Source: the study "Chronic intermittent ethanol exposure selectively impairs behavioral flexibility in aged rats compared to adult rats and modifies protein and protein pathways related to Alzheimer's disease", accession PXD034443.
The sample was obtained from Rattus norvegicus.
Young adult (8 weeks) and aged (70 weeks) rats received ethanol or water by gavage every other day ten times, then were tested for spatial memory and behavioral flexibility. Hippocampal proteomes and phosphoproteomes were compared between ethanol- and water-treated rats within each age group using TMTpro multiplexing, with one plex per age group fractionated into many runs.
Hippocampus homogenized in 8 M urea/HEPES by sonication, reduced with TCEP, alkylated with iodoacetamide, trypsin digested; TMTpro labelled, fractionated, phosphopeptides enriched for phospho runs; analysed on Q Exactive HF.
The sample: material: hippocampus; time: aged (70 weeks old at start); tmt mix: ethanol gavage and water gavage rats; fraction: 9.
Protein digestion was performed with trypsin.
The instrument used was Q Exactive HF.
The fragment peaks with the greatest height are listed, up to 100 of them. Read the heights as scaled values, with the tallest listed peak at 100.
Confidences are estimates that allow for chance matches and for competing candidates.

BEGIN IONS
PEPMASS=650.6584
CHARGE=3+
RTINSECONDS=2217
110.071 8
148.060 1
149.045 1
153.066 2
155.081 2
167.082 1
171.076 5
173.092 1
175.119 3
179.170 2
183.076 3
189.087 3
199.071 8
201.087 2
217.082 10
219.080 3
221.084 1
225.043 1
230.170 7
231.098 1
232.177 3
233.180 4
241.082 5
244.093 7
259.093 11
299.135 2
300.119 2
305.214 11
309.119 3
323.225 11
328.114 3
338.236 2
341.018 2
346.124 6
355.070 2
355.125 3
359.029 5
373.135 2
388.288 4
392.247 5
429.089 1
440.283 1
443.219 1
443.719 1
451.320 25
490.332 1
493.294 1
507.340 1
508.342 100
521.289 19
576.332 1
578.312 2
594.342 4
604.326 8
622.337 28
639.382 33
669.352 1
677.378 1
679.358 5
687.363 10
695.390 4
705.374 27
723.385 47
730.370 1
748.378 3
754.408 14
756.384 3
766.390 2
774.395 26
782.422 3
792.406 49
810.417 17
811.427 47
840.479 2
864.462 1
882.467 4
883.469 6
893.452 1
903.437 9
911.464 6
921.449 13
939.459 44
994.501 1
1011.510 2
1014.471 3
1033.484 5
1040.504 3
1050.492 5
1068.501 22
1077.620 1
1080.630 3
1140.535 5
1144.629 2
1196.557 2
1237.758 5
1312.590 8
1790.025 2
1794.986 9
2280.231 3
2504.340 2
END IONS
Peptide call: [TMTpro]-SETTSEEAGDMGK[TMTpro] - 99%
Modified residues: a TMTpro tag on the N-terminus and a TMTpro tag on K13
Elemental formula: C67[13C]14H134N16[15N]4O32S
Precursor error: -0.6 ppm
Explained intensity: 75%
Backbone bonds with an ion: 12 of 12
Observed mass: 1948.953 Da
Fragment matches:
int(TS-H2O)	171.076
int(EA-CO)	173.092
int(EA-H2O)	183.076
int(TS)	189.087
int(SE-H2O)	199.071
int(EA)	201.087
int(SE)	217.082
int(ET)	231.098
int(EE-H2O)	241.082
int(AGD)	244.093
int(EE)	259.093
intact tag	305.214
int(SEE-H2O)	328.114
int(SEE)	346.124
int(EAGD)	373.135
b1	392.247
y1	451.320
y2-H2O	490.332
a2	493.294
y2	508.342
b2	521.289
a3	594.342
b3-H2O	604.326
b3	622.337
y3	639.382
a4	695.390
b4-H2O	705.374
b4	723.385
y4	754.408
a5	782.422
b5-H2O	792.406
b5	810.417
y5	811.427
y6-H2O	864.462
y6	882.467
a6	911.464
b6-H2O	921.449
b6	939.459
y7	1011.510
a7	1040.504
b7-H2O	1050.492
b7	1068.501
b9	1196.557